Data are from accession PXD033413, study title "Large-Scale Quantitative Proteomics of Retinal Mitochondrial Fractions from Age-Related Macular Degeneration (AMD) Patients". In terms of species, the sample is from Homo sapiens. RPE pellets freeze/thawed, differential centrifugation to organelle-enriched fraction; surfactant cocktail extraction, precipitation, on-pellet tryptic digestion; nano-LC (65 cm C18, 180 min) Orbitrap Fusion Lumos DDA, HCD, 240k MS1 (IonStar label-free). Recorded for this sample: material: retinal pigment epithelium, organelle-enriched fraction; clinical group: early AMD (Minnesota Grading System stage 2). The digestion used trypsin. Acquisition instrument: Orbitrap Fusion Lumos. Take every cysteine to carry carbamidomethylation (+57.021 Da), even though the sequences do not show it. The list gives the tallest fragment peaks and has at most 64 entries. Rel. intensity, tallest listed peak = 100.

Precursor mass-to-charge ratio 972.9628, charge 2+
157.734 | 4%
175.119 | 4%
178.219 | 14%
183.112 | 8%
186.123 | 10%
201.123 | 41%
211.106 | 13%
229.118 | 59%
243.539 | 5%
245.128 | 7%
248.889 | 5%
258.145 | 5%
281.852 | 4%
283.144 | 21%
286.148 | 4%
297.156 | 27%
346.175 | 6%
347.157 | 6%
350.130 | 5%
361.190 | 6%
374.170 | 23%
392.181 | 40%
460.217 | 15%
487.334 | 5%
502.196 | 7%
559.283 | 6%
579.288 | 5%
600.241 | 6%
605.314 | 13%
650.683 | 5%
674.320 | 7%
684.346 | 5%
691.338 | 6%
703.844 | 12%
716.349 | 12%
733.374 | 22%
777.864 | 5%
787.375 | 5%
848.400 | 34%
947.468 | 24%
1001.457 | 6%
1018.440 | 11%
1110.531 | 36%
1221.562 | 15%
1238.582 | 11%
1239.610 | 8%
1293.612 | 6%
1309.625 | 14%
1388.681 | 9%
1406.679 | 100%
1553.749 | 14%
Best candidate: EVYFPAQYVDQTDLEK [99%]
Calculated monoisotopic mass: 1943.9153 Da | Bond coverage: 10 of 15 | Source protein: Hydroxymethylglutaryl-CoA synthase, mitochondrial (HMGCS2, P54868) | Protein positions: 60-75 | Measured neutral mass: 1943.911 Da
Annotation: 605.314 y(5); 733.374 y(6); 848.400 y(7); 947.468 y(8); 1110.531 y(9); 1238.582 y(10); 1309.625 y(11); 1406.679 y(12); 703.844 y(12)²⁺; 1553.749 y(13); 229.118 b(2); 392.181 b(3); 258.145 y(2)-H2O; 716.349 y(6)-NH3; 1221.562 y(10)-NH3; 1388.681 y(12)-H2O; 211.106 b(2)-H2O; 374.170 b(3)-H2O; 201.123 a(2); 245.128 internal FP; 297.156 internal PAQ; 460.217 internal PAQY; 559.283 internal PAQYV